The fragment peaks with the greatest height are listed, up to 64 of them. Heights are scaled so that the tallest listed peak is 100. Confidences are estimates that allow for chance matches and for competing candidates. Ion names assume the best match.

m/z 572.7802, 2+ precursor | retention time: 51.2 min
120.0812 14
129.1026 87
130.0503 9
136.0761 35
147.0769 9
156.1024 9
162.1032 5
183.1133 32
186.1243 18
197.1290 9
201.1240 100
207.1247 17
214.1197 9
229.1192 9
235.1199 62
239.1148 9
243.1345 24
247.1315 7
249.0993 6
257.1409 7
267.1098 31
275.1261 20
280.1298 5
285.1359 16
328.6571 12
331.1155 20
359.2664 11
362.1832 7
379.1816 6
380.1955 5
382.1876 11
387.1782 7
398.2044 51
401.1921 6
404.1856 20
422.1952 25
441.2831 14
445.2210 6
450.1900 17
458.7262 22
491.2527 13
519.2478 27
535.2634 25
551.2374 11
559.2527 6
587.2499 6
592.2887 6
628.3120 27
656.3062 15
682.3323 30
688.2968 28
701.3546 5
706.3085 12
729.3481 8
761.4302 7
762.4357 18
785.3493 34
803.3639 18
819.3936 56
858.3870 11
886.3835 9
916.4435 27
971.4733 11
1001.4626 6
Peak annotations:
398.2044: y3 +HEL
535.2634: y4 +H
682.3323: y5 +F
819.3936: y6 +H
916.4435: y7 +P
458.7262: y7²⁺
229.1192: b2 +EV
243.1345: y2-H2O
380.1955: y3-H2O
401.1921: y6-H2O²⁺
445.2210: b4-H2O
592.2887: b5-H2O
729.3481: b6-H2O
201.1240: a2
382.1876: int(PHF)
422.1952: int(HFH)
519.2478: int(PHFH)
551.2374: int(FHHE)
559.2527: int(HFHH)
656.3062: int(PHFHH)
785.3493: int(PHFHHE)
120.0812: imm(F)
Best hit: EVPHFHHEL (99%)
PTMs: none
Precursor mass error: -0.3 ppm
Explained intensity: 43%
Backbone bonds with an ion: 5 of 8
Protein's organism: Homo sapiens
Measured neutral mass: 1143.546 Da
Order not shown by the fragments: E1-V2, H7-L9

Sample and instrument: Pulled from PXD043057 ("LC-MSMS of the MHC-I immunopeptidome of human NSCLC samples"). Source species: Homo sapiens. Recorded for this sample: material: lung tumor tissue; clinical group: non-small cell lung carcinoma; extract: MHC class I immunoprecipitation (W6/32), eluted peptides. Was there a digestion step? No, the peptides were measured without protease treatment. Acquisition instrument: orbitrap.